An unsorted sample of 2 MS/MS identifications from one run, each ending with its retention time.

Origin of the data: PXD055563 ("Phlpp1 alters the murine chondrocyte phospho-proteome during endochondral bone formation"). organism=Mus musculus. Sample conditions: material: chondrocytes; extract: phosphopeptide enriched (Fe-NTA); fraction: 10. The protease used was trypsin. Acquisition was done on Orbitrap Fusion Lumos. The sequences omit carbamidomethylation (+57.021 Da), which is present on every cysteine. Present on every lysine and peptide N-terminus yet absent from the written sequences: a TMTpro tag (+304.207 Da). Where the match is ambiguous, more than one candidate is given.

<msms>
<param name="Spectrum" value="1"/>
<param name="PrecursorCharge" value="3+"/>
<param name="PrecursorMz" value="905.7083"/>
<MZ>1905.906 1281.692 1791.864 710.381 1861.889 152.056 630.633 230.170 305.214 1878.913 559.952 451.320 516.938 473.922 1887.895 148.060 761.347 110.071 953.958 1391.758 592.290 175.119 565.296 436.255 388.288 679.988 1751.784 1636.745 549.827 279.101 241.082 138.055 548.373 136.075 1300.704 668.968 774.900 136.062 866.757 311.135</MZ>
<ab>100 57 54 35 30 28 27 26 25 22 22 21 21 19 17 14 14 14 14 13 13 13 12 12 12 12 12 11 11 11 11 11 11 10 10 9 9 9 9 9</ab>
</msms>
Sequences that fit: {"METKS[Phospho]DHEEDNMEDGME": 0.95}
Interpreted peaks:
| m/z | ion |
|---|---|
| 110.071 | imm H |
| 148.060 | y1 |
| 279.101 | y2 |
| 305.214 | tag ion |
| 436.255 | b1 |
| 549.827 | b4++ |
| 565.296 | b2 |
| 710.381 | b7-H3PO4++ |
| 774.900 | b8-H3PO4++ |
| 953.958 | b11-H3PO4++ |
Elution time: 61.7 minutes

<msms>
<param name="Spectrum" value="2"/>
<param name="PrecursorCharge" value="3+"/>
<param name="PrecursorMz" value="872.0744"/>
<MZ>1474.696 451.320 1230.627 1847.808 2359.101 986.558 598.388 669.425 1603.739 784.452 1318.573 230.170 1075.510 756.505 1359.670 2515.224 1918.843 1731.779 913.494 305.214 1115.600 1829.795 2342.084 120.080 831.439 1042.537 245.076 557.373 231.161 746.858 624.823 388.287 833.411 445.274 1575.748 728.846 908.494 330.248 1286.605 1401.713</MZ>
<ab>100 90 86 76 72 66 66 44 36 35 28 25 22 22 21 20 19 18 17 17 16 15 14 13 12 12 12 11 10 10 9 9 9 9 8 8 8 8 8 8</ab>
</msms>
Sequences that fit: {"RILS[Phospho]DDEDEDEEDAFK": 0.99}
Interpreted peaks:
| m/z | ion |
|---|---|
| 120.080 | imm F |
| 231.161 | b1++ |
| 245.076 | internal-DE |
| 305.214 | tag ion |
| 451.320 | y1 |
| 557.373 | b2-NH3 |
| 598.388 | y2 |
| 669.425 | y3 |
| 756.505 | b4-H3PO4 |
| 784.452 | y4 |
| 913.494 | y5 |
| 986.558 | b6-H3PO4 |
| 1042.537 | y6 |
| 1115.600 | b7-H3PO4 |
| 1230.627 | b8-H3PO4 |
| 1286.605 | y8 |
| 1359.670 | b9-H3PO4 |
| 1474.696 | b10-H3PO4 |
| 1603.739 | b11-H3PO4 |
| 1847.808 | b13-H3PO4 |
| 1918.843 | b14-H3PO4 |
Elution time: 80.3 minutes